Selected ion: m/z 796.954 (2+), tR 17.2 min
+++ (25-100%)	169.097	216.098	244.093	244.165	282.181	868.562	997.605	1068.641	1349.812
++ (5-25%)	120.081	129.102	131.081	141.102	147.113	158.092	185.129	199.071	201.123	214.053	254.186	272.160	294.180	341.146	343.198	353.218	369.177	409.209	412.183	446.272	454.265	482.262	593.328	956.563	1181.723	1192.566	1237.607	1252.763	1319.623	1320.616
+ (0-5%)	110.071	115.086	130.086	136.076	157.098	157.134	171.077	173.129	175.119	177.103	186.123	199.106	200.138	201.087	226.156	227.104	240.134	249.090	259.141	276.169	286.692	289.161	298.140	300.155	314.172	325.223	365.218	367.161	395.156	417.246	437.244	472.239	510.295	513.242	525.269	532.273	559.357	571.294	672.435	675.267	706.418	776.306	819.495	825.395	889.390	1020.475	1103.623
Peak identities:
175.119  y_1 +R
276.169  y_2 +T
446.272  y_4 +GI
559.357  y_5 +L
672.435  y_6 +L
868.562  y_8 +PV
997.605  y_9 +E
1068.641  y_10 +A
1181.723  y_11 +I
1252.763  y_12 +A
1349.812  y_13 +P
244.093  b_2 +(cam)-GE
341.146  b_3 +P
412.183  b_4 +A
525.269  b_5 +I
158.092  y_1-NH3
259.141  y_2-NH3
216.098  a_2
141.102  internal PA-CO
157.134  internal AI-CO
169.097  internal PA
185.129  internal AI
199.106  internal EP-CO
201.087  internal AE
227.104  internal EP
272.160  internal GIT
282.181  internal PAI
298.140  internal EPA
314.172  internal IAE
353.218  internal PAIA
482.262  internal PAIAE
Suggested sequence: (cam)-GEPAIAEPVLLGITR [0.70]
Precursor neutral mass: 1591.893 Da

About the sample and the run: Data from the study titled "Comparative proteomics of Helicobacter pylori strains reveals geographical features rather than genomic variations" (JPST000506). The digestion used trypsin.